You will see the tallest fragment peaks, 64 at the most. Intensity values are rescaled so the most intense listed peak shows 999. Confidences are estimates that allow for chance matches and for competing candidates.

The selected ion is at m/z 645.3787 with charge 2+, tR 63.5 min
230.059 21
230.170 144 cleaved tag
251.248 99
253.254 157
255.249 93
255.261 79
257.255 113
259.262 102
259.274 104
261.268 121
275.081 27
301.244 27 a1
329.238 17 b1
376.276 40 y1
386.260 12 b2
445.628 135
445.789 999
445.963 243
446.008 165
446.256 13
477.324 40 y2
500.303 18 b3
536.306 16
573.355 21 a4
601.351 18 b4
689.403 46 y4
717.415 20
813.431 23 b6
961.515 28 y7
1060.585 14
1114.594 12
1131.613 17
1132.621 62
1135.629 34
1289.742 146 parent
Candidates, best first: {"[TMT6plex]-VGNTPDTK[TMT6plex]": 0.90}
Mods: a TMT 6/10/11-plex tag on the N-terminus and a TMT 6/10/11-plex tag on K8; Intensity explained: 18%; Bond coverage: 6 of 7; Source protein: Pre-mRNA branch site protein p14 (MGAL_10B069402, A0A8B6CTL2); Position in protein: 49-56; Protein's organism: Mytilus galloprovincialis; Order not fixed by the main ion series: P5-D6

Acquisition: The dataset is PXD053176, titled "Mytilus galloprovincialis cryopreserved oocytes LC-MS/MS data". In terms of species, the sample is from Mytilus galloprovincialis. Experimental condition: material: oocytes; multiplexed conditions: seawater control, DMSO 1.5 M, ethylene glycol 1.5 M, each cryoprotectant with flash freezing or monitored slow freezing; fraction: 4. Proteins were digested with trypsin. Instrument | LTQ Orbitrap Elite.